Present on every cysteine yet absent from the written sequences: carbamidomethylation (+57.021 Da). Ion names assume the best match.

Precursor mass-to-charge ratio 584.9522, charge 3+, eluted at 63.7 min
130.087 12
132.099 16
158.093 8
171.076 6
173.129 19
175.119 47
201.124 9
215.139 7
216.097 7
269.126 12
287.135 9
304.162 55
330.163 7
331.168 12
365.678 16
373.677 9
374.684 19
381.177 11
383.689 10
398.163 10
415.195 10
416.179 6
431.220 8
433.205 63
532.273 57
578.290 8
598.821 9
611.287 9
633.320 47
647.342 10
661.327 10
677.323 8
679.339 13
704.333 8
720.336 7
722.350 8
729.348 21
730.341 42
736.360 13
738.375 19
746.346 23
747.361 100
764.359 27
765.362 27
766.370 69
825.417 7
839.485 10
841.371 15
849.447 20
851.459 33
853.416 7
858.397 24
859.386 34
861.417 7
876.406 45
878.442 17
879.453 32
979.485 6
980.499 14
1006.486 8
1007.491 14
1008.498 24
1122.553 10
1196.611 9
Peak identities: 130.087 is a1; 158.093 is y1-NH3; 173.129 is internal SL-CO; 175.119 is y1; 201.124 is internal SL; 216.097 is internal NT; 287.135 is y2-NH3; 304.162 is y2; 330.163 is b5-H2O++; 373.677 is b6-H2O++; 415.195 is y3-H2O; 416.179 is y3-NH3; 433.205 is y3; 532.273 is y4; 611.287 is b10++; 633.320 is y5; 677.323 is b5; 720.336 is y12++; 729.348 is y6-H2O; 730.341 is y6-NH3; 736.360 is a6; 746.346 is b6-H2O; 747.361 is y6; 764.359 is b6; 858.397 is y7-H2O; 859.386 is y7-NH3; 876.406 is y7; 1006.486 is b8
Top candidate: [Dimethyl]-ERDFTSLENTVEER - 90%
Mods: dimethylation on the N-terminus
Elemental formula: C73H117N21O29
Precursor error: +1.2 ppm
Intensity explained: 58%
Bond coverage: 10 of 13
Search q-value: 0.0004
Protein match: Cytoskeleton-associated protein 4 (Ckap4, Q8BMK4)
Location: 206-219
Species: Mus musculus
Neutral mass: 1751.835 Da
Residues the ladder does not order: E1-R2, D3-T5

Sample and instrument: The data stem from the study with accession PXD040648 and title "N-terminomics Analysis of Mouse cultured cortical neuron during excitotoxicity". The specimen is from Mus musculus. Conditions of this sample: strain: C57BL/6; material: primary cortical neurons (embryonic, 7 days in vitro); medium: neurobasal medium with B27; extract: N-terminal peptide enrichment (TAILS); fraction: fraction 2. Proteolysis was carried out with trypsin. How were the spectra acquired? On LTQ Orbitrap, using HCD.